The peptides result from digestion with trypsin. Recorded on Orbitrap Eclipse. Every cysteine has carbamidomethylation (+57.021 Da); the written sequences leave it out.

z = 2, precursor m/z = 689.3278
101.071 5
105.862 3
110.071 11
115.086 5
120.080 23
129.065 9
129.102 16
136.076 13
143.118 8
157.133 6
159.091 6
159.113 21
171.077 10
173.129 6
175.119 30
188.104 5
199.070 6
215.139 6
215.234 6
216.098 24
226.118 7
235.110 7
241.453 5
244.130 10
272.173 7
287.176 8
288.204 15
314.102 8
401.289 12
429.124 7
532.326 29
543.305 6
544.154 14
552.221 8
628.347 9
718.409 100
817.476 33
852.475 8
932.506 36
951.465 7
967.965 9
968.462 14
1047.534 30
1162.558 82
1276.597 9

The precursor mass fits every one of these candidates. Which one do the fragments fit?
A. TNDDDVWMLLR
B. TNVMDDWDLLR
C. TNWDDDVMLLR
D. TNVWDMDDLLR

Final answer: A, TNDDDVWMLLR.

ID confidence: 0.99
What each peak is: 718.41 (y(5)) | 1162.56 (y(9)) | 932.51 (y(7)) | 817.48 (y(6)) | 175.12 (y(1)) | 1047.53 (y(8)) | 532.33 (y(4)) | 216.10 (b(2)) | 288.20 (y(2)) | 544.15 (b(5)-NH3) | 401.29 (y(3)) | 1276.60 (y(10)) | 314.10 (b(3)-NH3) | 429.12 (b(4)-NH3) | 159.09 (W immonium) | 199.07 (b(2)-NH3) | 188.10 (a(2))